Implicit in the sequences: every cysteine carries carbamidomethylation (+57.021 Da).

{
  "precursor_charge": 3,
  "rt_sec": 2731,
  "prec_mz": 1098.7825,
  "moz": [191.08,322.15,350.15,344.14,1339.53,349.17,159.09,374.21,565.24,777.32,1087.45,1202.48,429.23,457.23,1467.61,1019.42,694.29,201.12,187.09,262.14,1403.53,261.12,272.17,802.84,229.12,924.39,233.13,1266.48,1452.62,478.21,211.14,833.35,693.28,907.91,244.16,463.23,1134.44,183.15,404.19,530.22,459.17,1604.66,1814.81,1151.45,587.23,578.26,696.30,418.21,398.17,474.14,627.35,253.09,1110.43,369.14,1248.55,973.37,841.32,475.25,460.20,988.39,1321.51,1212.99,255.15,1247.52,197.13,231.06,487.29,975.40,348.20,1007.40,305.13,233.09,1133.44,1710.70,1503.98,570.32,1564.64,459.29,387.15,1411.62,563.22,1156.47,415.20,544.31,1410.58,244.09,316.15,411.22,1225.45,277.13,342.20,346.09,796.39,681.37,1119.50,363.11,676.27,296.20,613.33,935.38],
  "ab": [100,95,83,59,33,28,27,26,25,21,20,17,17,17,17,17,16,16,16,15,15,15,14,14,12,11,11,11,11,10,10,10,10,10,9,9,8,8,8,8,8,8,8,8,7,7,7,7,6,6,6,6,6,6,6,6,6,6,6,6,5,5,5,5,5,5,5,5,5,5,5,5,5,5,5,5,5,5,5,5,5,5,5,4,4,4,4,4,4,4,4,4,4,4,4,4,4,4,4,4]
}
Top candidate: YWLDDILDDDQQEEIHDYFM[+15.9949]ESESDK
Reliability: very strong
PTMs: oxidation on M20; Molecular formula: C143H200N32O56S; Matched intensity: 52%; Backbone bonds with an ion: 14 of 25; Precursor neutral mass: 3293.326 Da
Fragment matches:
y2: 262.14
y3: 349.17
y4: 478.21
y5: 565.24
y6: 694.29
y7: 841.32
y8: 988.39
y9: 1151.45
y10: 1266.48
y11: 1403.53
b2: 350.15
b3: 463.23
b4: 578.26
b5: 693.28
y4-H2O: 460.20
y6-H2O: 676.27
y7-CH4SO: 777.32
y8-CH4SO: 924.39
y9-CH4SO: 1087.45
y9-H2O: 1133.44
y10-CH4SO: 1202.48
y11-CH4SO: 1339.53
y12-CH4SO: 1452.62
y14-CH4SO: 1710.70
y16-NH3++: 1007.40
a2: 322.15
int DIL: 342.20
int LDD: 344.14
int DDD: 346.09
int QEE-H2O: 369.14
int QEE: 387.15
int WLD: 415.20
int LDDD: 459.17
int DDDQ: 474.14
int WLDD: 530.22
int HDYF: 563.22
Imm-W: 159.09

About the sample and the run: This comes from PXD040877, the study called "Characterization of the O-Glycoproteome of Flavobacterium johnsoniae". The sample originates from Flavobacterium johnsoniae UW101. Conditions of this sample: strain: UW101; material: soluble fraction; extract: SDS-PAGE gel bands, trypsin digest. Protein digestion was performed with trypsin. Spectrometer: Orbitrap Fusion Lumos.